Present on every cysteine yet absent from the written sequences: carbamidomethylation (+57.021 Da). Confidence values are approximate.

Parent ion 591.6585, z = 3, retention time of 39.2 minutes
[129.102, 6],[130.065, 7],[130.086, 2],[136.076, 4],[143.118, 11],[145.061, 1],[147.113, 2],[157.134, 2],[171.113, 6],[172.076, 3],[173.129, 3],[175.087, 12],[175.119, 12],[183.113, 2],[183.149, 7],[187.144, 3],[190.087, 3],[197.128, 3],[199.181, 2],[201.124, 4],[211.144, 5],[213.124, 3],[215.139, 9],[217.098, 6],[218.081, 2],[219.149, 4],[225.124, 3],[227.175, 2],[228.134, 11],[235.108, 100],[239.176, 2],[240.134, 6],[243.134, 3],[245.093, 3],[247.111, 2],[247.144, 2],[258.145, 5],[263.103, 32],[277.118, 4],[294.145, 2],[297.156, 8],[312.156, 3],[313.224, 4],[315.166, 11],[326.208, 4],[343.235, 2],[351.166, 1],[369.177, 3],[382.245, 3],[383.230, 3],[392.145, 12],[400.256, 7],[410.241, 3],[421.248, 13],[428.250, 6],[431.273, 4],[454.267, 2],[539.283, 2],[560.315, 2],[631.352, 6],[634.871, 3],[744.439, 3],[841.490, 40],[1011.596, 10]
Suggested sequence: DFELSGIGLPLAEQKR
Match confidence: very high, 99%
PTMs: none | Molecular formula: C79H129N21O25 | Calculated mass: 1771.9468 Da | Error: +3.8 ppm
Peak assignments: 143.12: GI-CO internal, 145.06: SG internal, 171.11: GI internal, 173.13: LS-CO internal, 175.12: y1, 183.11: LS-H2O internal, 183.15: LP-CO internal, 201.12: LS internal, 211.14: LP internal, 215.14: EL-CO internal, 225.12: EL-H2O internal, 228.13: GIG internal, 235.11: a2, 240.13: LSG-H2O internal, 243.13: EL internal, 245.09: b2-H2O, 258.15: LSG internal, 263.10: b2, 277.12: FE internal, 315.17: SGIG internal, 392.15: b3, 421.25: y7++, 431.27: y3, 539.28: PLAEQ internal, 560.32: y4, 631.35: y5, 634.87: y12++, 744.44: y6, 841.49: y7, 1011.60: y9

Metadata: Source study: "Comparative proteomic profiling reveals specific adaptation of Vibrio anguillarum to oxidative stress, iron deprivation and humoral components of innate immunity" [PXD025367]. The biological source of the sample is Vibrio anguillarum. The proteins had been digested by trypsin. Measured on Q Exactive (HCD).